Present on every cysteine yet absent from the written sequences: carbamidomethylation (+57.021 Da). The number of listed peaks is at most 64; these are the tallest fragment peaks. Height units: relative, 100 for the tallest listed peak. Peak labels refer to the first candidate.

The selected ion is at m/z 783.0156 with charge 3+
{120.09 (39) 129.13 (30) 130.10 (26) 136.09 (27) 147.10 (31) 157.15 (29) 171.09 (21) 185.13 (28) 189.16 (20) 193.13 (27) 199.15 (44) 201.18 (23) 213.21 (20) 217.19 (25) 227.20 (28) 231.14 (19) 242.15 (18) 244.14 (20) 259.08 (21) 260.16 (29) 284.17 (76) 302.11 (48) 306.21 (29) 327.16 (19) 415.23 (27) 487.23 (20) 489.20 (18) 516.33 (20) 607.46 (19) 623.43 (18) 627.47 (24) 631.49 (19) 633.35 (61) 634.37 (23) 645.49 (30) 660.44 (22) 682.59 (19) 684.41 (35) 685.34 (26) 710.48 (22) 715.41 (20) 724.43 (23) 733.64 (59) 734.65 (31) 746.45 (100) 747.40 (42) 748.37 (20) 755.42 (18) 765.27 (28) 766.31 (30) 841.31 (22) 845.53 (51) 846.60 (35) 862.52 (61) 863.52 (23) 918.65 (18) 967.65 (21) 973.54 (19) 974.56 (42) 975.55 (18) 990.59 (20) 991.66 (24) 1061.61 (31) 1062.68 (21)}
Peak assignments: 129.13 (y1-H2O), 147.10 (y1), 171.09 (b2-H2O), 189.16 (b2), 260.16 (y2), 284.17 (b3-H2O), 302.11 (b3), 415.23 (b4), 516.33 (b5), 627.47 (b6-H2O), 633.35 (y5), 634.37 (y5 M+1), 645.49 (b6), 746.45 (y6), 747.40 (y6 M+1), 845.53 (y7), 846.60 (y7 M+1), 974.56 (y8), 975.55 (y8 M+1), 1061.61 (y9), 1062.68 (y9 M+1)
Candidate: TSLITEEEDS(ph)TSEVLDEELK, about even or TSLITEEEDST(ph)SEVLDEELK, less likely or TSLIT(ph)EEEDSTSEVLDEELK, less likely
From protein: Soluble lamin-associated protein of 75 kDa (FAM169A, Q9Y6X4); Residues: 438-457; Taxon: Homo sapiens; Observed mass: 2346.025 Da

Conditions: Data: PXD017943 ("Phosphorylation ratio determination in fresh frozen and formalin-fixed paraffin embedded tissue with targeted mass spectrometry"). The sample under study is from Homo sapiens. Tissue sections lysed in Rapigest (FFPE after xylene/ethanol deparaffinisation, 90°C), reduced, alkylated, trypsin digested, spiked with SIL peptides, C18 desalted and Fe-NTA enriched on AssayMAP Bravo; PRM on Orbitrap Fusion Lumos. Experimental condition: material: fresh frozen brain tissue; clinical group: normal brain. For these measurements the instrument was Orbitrap Fusion Lumos. Fragment m/z values are accurate only to about 0.5.